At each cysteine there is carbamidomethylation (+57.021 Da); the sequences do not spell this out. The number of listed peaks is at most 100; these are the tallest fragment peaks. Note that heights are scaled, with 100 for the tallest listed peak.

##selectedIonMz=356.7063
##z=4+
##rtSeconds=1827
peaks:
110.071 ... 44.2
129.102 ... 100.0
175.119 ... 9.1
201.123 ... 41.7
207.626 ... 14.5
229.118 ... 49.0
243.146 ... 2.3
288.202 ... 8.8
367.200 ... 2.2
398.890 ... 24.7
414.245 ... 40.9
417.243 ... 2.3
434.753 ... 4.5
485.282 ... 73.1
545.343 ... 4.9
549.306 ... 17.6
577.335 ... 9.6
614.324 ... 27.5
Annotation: 175.119 [y1 +R], 288.202 [y2 +L], 417.243 [y3 +E], 545.343 [y4 +K], 434.753 [y7^2+ +HSV], 549.306 [y9^2+ +TQ], 398.890 [y10^3+ +P], 110.071 [imm H]
Candidates:
1) TKPTQHSVKELR 99%
Modified residues: none
Matched intensity: 24%
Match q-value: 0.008

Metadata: Species of origin: Pseudomonas putida KT2440. Experimental condition: strain: PaW85 (KT2440 isogenic); material: whole cells; genotype: truA deletion; medium: M9 glucose + casamino acids; time: mid-log phase. Protein cleavage by trypsin. Instrument of acquisition: LTQ Orbitrap XL.